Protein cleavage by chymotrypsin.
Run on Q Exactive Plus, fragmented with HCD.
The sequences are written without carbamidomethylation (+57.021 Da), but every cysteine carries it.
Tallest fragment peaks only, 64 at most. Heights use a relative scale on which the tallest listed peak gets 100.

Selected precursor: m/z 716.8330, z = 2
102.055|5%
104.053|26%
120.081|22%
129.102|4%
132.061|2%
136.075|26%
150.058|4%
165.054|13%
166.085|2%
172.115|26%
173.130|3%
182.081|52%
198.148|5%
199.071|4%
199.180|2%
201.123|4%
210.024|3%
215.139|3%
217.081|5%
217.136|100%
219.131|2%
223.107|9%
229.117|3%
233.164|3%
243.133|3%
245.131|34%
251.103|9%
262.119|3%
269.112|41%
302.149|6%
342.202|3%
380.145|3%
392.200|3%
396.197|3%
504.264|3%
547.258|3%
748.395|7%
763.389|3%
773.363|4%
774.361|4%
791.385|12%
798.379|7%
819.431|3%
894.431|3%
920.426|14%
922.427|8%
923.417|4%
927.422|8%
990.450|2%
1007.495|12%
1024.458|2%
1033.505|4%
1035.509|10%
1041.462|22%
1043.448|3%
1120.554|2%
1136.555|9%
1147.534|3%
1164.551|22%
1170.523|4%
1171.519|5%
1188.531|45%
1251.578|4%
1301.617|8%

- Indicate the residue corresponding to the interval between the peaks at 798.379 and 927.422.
  The match is glutamate (E): gap 129.043, residue mass 129.043.

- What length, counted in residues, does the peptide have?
  Its length is 11 residues.

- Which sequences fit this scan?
  #1 MLFNERMLESY, 0.99

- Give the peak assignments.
  102.055 -> imm. E, 104.053 -> imm. M, 120.081 -> imm. F, 136.075 -> imm. Y, 182.081 -> y1, 199.071 -> ES-18 internal, 215.139 -> LE-28 internal, 217.081 -> ES internal, 217.136 -> a2, 243.133 -> LE internal, 245.131 -> b2, 251.103 -> y2-18, 262.119 -> FN internal, 269.112 -> y2, 380.145 -> y3-18, 392.200 -> b3, 396.197 -> b6(2+), 547.258 -> FNER internal, 763.389 -> a6, 774.361 -> b6-17, 791.385 -> b6, 798.379 -> y6, 894.431 -> a7, 922.427 -> b7, 927.422 -> y7, 1035.509 -> b8, 1041.462 -> y8, 1136.555 -> a9, 1147.534 -> b9-17, 1164.551 -> b9, 1170.523 -> y9-18, 1171.519 -> y9-18 iso1, 1188.531 -> y9, 1251.578 -> b10, 1301.617 -> y10

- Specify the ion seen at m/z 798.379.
  The annotation at m/z 798.379 is y6, which stands for the last 6 residues (RMLESY), charge 1+.

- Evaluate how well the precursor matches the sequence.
  Compared with the calculated m/z (716.8336), the error amounts to -0.8 ppm.